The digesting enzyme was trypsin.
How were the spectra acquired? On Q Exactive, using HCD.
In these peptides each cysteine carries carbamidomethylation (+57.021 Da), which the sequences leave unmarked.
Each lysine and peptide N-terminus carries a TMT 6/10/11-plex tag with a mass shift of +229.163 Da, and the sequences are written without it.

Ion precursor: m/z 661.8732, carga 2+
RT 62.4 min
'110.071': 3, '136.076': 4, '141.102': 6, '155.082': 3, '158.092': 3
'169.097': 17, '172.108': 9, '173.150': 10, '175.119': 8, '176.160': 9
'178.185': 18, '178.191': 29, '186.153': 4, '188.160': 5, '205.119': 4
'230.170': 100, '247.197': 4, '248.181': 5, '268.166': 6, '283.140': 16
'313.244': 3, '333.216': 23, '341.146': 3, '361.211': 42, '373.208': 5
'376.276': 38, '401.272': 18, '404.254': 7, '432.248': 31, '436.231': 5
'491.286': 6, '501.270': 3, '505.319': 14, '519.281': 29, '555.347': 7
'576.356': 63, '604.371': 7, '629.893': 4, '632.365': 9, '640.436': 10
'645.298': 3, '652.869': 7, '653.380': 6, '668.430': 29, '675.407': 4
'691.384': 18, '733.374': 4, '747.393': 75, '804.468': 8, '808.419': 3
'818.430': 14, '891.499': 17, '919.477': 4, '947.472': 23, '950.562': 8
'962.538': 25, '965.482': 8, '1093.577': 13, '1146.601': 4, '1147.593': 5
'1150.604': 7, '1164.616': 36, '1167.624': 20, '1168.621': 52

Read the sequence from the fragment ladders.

Precursor neutral mass is 1321.732 Da (m/z 661.8732, charge state 2+).

From a start of water plus a proton (19.018), the y ions read from the C-terminal end:
y1 376.276: +357.258 = K(+229.16)
y2 505.319: +129.043 = E
y3 576.356: +71.037 = A
y4 691.384: +115.028 = D
y5 804.468: +113.084 = L/I
y6 891.499: +87.031 = S
y7 962.538: +71.039 = A
Taking the last y ion from MH+ leaves 360.20 = M with the terminal +229.16

b series (read from the N-terminus; start 1.007, a proton):
b1 361.211: +360.204 = M with the terminal +229.16
b2 432.248: +71.037 = A
b3 519.281: +87.033 = S
b4 632.365: +113.084 = L/I
b5 747.393: +115.028 = D
b6 818.430: +71.037 = A
b7 947.472: +129.042 = E
Delta mass, final b ion to full peptide (MH+ minus water): 357.26 = K(+229.16)

The matched peptide is MASLDAEK, calculated mass 1321.732 Da. The masses do not tell L from I, so that choice is not read from the ladders.

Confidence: 0.99
Peak assignments:
ion	m/z
whole tag	230.170
b_5	747.393
y_3	576.356
b_1	361.211
y_1	376.276
b_2	432.248
b_3	519.281
y_7	962.538
a_1	333.216
b_7	947.472
y_4	691.384
y_6	891.499
b_6	818.430
y_2	505.319
b_4	632.365
y_5	804.468
a_2	404.254
prec-H2O++	652.869
a_4	604.371
a_3	491.286
a_7	919.477
b_3-H2O	501.270